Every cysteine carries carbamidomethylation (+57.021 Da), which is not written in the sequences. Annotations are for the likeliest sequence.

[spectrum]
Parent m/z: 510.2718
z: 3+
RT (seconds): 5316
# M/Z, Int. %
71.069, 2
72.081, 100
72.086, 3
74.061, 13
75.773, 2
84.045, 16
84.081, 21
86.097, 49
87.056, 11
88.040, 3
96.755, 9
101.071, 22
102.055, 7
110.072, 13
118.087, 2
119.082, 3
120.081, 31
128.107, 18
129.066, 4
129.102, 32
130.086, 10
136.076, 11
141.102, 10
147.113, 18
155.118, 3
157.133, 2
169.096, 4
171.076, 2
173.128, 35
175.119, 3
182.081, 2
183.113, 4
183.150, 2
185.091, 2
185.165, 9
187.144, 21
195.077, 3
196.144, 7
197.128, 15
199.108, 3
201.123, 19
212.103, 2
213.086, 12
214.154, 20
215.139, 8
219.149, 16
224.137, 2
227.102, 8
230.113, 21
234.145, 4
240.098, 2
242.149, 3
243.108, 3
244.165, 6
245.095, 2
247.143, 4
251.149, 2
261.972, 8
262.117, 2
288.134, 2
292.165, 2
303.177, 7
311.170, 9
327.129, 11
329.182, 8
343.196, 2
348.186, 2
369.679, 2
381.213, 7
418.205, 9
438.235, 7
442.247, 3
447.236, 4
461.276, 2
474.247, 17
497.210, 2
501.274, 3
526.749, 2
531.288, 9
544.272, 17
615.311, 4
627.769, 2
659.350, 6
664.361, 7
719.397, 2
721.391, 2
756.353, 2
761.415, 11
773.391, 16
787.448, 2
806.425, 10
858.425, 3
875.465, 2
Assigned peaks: 72.08 -> immonium V | 86.10 -> immonium L/I | 173.13 -> a2 | 129.10 -> y1-H2O | 101.07 -> immonium Q | 84.08 -> immonium K-NH3 | 201.12 -> b2 | 147.11 -> y1 | 544.27 -> y9++ | 84.05 -> immonium E-H2O | 74.06 -> y1++ | 327.13 -> int PDN | 761.42 -> y6 | 87.06 -> immonium N | 136.08 -> immonium Y | 130.09 -> y1-NH3 | 311.17 -> b3-H2O | 329.18 -> b3 | 438.24 -> y7++ | 381.21 -> y6++ | 664.36 -> y5 | 102.06 -> immonium E | 615.31 -> int PPEYK | 183.11 -> b2-H2O | 88.04 -> immonium D | 858.43 -> y7-NH3 | 875.47 -> y7 | 343.20 -> int TQI
Suggested sequence: VTQIPDNPPEYKK (very strong)
Chemical formula: C69H109N17O22
Calculated mass: 1527.7933 Da
Bond coverage: 7 of 12
Source protein: Terpene cyclase/mutase family member (TRIADDRAFT_22852, B3RQW9)
Residues: 411-423
Measured neutral mass: 1527.794 Da
Order not shown by the fragments: V1-T2, P5-D6, P9-K12

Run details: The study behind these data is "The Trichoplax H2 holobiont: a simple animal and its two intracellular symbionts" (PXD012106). The sample analysed here came from Trichoplax sp. H2. The sample: material: whole animals. Cleavage enzyme: trypsin. How were the spectra acquired? On Q Exactive, using HCD.